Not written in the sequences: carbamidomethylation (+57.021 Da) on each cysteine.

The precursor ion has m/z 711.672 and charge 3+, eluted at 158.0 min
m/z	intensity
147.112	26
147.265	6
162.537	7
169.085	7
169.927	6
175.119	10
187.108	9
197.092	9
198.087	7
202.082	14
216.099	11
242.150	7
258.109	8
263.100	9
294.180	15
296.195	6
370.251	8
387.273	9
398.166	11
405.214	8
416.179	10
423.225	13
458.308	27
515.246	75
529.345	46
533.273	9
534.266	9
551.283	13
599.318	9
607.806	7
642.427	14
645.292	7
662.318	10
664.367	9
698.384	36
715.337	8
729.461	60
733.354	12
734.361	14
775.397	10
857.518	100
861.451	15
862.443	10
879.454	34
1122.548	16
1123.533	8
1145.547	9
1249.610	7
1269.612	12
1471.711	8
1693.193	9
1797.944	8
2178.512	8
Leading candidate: [Acetyl]-ATSNVFAMFDQSQIQEFK (confidence 90%)
Calculated monoisotopic mass: 2131.9885 Da | Matched intensity: 50% | Bond coverage: 12 of 17 | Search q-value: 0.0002 | Precursor neutral mass: 2131.994 Da
Peak annotations:
m/z 147.11: y1
m/z 187.11: a2
m/z 197.09: b2-H2O
m/z 198.09: internal QS-H2O
m/z 202.08: internal SN
m/z 216.10: internal QS
m/z 242.15: internal QI
m/z 258.11: internal QE
m/z 263.10: internal FD
m/z 294.18: y2
m/z 398.17: b4-H2O
m/z 405.21: y3-H2O
m/z 416.18: b4
m/z 423.23: y3
m/z 515.25: b5
m/z 533.27: y4-H2O
m/z 534.27: y4-NH3
m/z 551.28: y4
m/z 645.29: b6-NH3
m/z 662.32: b6
m/z 664.37: y5
m/z 715.34: b7-H2O
m/z 733.35: b7
m/z 775.40: y6-NH3
m/z 861.45: y7-H2O
m/z 862.44: y7-NH3
m/z 879.45: y7
m/z 1122.55: y9
m/z 1269.61: y10
m/z 1471.71: y12

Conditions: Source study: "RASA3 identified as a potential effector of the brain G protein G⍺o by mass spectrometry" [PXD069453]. This sample is of Mus musculus origin. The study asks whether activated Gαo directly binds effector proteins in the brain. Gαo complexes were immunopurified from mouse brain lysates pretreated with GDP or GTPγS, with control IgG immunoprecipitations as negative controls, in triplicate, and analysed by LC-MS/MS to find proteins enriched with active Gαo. Digestion enzyme: trypsin. Acquisition details: instrument Q Exactive Plus, fragmentation HCD.